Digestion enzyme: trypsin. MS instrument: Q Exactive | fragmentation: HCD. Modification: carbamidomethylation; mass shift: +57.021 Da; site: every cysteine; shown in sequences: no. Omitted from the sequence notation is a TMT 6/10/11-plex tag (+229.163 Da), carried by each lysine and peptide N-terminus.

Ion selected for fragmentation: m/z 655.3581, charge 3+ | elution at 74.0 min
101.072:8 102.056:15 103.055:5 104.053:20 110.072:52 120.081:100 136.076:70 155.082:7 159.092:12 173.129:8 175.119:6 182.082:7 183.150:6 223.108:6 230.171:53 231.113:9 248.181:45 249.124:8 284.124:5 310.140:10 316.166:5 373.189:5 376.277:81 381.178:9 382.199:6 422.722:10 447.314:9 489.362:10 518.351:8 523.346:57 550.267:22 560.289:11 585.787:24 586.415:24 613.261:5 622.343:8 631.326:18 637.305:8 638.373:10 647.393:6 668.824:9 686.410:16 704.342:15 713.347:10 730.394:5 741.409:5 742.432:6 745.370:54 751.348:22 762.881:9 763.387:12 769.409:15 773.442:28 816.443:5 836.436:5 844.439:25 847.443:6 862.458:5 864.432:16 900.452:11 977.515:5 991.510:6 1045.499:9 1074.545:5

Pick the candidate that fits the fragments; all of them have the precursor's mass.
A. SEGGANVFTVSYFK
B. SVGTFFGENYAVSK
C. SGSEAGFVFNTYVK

It is A, SEGGANVFTVSYFK.

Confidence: 0.99
Marked peaks:
102.06 → imm E
120.08 → imm F
136.08 → imm Y
230.17 → whole tag
231.11 → internal FT-H2O
249.12 → internal FT
376.28 → y1
523.35 → y2
560.29 → b4
631.33 → b5
686.41 → y3
745.37 → b6
773.44 → y4
816.44 → a7
844.44 → b7
991.51 → b8
1074.55 → b9-H2O